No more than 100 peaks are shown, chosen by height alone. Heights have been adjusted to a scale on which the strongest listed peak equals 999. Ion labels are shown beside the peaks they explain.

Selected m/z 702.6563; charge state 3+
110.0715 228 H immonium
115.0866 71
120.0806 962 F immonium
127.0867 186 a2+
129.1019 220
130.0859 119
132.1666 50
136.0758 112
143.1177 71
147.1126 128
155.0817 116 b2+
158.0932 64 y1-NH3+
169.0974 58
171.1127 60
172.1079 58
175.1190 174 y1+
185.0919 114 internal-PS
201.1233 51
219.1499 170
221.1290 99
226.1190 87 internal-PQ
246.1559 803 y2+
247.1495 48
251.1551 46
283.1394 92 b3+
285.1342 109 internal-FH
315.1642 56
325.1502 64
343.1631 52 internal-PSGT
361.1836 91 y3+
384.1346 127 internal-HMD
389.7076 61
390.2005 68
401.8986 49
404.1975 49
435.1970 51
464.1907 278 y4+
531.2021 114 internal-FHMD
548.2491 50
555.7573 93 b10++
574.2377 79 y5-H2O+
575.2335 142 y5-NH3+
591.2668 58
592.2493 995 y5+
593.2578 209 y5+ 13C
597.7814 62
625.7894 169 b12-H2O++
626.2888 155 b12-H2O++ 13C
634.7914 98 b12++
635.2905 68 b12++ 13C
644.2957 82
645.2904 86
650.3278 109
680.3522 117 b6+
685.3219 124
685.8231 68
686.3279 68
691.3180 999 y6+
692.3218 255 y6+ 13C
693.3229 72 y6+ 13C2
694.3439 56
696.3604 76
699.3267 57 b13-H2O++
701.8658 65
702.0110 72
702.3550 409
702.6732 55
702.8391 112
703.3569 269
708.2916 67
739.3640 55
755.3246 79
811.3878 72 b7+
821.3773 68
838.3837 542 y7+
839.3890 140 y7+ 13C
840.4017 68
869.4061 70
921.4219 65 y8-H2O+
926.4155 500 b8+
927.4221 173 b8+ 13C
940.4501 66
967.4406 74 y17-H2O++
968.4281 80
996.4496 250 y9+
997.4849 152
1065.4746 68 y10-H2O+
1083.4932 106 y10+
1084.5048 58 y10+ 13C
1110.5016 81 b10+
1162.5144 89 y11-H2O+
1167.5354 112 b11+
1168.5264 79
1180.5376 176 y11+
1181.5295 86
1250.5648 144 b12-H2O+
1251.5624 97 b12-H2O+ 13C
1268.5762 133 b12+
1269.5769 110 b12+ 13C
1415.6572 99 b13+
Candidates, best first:
* GPQLFHMDPSGTFVQCDAR, probability 0.99
Modified residues: none
Matched intensity: 70%
Bond coverage: 15 of 18
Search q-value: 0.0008
Precursor neutral mass: 2104.947 Da

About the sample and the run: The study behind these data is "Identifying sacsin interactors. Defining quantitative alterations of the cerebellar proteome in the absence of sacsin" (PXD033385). Organisms in this study: Homo sapiens and Mus musculus. The sample: strain: C57BL/6; material: cerebellum; genotype: wild type; extract: whole tissue lysate (8 M urea); method: Orbitrap Exploris 480. Proteolytic enzyme: trypsin. The fragments were produced by HCD.